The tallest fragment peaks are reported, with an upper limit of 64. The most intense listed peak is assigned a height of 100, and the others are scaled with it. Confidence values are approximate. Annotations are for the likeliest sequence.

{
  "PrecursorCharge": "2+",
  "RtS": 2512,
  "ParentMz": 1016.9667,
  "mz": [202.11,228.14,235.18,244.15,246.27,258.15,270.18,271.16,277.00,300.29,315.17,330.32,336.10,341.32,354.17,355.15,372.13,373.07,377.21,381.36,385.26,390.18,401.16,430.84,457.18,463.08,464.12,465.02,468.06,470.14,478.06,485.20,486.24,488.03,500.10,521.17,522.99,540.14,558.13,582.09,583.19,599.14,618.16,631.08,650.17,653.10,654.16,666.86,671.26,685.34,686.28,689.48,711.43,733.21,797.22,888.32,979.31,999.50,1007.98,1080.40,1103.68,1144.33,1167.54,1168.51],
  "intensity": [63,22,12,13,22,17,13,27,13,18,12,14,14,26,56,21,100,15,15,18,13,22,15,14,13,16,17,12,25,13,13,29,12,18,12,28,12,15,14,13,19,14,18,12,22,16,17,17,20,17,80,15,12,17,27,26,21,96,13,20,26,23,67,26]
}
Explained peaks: 372.13 is b4-18; 202.11 is b2; 485.20 is b5-18; 521.17 is y5; 797.22 is y7; 271.16 is b3-18; 1144.33 is y10; 228.14 is y2-18; 650.17 is y6; 390.18 is b4; 246.27 is y2; 671.26 is b7-18; 618.16 is b6; 464.12 is y4; 377.21 is y3; 1007.98 is prec-18^2
Proposed sequence: NSSTIDALSTM[Oxidation]VM[Oxidation]EGSMVK - near certain
Modifications: oxidation on M11 and oxidation on M13; Precursor mass error: +1.3 ppm; Intensity explained: 32%; Cleavages seen: 10 of 18; Protein's organism: Bacillus subtilis; Measured neutral mass: 2031.919 Da

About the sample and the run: The sample under study is from Bacillus subtilis subsp. subtilis NCIB 3610 = ATCC 6051 = DSM 10. Sample conditions: strain: NCIB 3610; material: pellicle biofilm cells; time: 32 h. The digest was prepared with trypsin. Fragmented by HCD. The fragment scans are low resolution (about ±0.5 m/z).